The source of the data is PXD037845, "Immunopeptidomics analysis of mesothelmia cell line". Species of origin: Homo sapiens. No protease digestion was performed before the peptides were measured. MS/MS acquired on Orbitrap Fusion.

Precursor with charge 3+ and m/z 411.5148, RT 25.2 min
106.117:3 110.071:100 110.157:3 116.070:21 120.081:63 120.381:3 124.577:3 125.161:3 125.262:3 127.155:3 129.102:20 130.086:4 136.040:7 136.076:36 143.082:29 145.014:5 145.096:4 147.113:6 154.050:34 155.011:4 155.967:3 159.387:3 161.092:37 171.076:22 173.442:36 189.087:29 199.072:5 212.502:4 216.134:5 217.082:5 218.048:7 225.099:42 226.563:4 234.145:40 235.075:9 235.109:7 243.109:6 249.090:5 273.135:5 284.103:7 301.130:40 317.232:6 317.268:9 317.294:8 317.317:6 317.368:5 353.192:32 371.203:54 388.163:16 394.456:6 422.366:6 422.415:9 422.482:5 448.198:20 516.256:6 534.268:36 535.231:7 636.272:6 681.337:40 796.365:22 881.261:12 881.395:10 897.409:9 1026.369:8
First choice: TSM[Oxidation]TDFYHSK [almost certain, 99%]
Theoretical neutral mass: 1231.5179 Da
Precursor error: +3.8 ppm
Matched intensity: 70%
Bond coverage: 8 of 9
Taxon: Homo sapiens
What each peak is: 110.071 immonium H, 120.081 immonium F, 129.102 y1-H2O, 130.086 y1-NH3, 136.076 immonium Y, 147.113 y1, 161.092 a2, 171.076 b2-H2O, 189.087 b2, 199.072 int. TD-H2O, 216.134 y2-H2O, 217.082 int. TD, 225.099 int. HS, 234.145 y2, 235.075 int. SM[Oxidation], 249.090 int. M[Oxidation]T, 273.135 int. YH-CO, 301.130 int. YH, 353.192 y3-H2O, 371.203 y3, 388.163 int. YHS, 448.198 int. FYH, 516.256 y4-H2O, 534.268 y4, 535.231 int. FYHS, 681.337 y5, 796.365 y6, 897.409 y7